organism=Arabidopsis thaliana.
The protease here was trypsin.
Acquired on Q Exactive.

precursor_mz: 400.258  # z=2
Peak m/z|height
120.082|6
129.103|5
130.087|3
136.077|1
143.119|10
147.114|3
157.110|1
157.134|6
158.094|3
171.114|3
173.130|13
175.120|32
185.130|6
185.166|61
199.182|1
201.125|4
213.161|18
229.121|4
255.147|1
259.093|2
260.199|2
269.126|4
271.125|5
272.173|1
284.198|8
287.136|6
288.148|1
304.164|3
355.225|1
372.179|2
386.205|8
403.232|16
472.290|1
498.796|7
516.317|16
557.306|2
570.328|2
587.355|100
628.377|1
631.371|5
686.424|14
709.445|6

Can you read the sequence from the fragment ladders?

Taking the precursor at m/z 400.258 with its charge of 2+, we get a neutral mass of 798.501 Da.

Starting from water plus a proton (19.018), the y series reads from the C-terminus:
y1 175.120: +156.102 = R
y2 304.164: +129.044 = E
y3 403.232: +99.068 = V
y4 516.317: +113.085 = L/I
y5 587.355: +71.038 = A
y6 686.424: +99.069 = V
Delta (MH+ - last y): 113.08 = L/I

From the N-terminus, the b series, with one proton (1.007) as its origin:
b2 213.161: +212.154 = a gap that may be L/I + V (this step gives no order)
b3 284.198: +71.037 = A

The assignment is LVAIVER, and calculation gives its mass as 798.496 Da. Caveat: nothing in these steps tells L from I.

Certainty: very high, 99%
Assigned peaks: 587.355 (y5), 185.166 (a2), 175.120 (y1), 213.161 (b2), 516.317 (y4), 403.232 (y3), 686.424 (y6), 143.119 (internal VA-CO), 284.198 (b3), 386.205 (y3-NH3), 157.134 (internal AI-CO), 287.136 (y2-NH3), 185.130 (internal AI), 229.121 (internal VE), 201.125 (internal VE-CO), 304.164 (y2), 171.114 (internal VA), 158.094 (y1-NH3), 570.328 (y5-NH3), 157.110 (y1-H2O)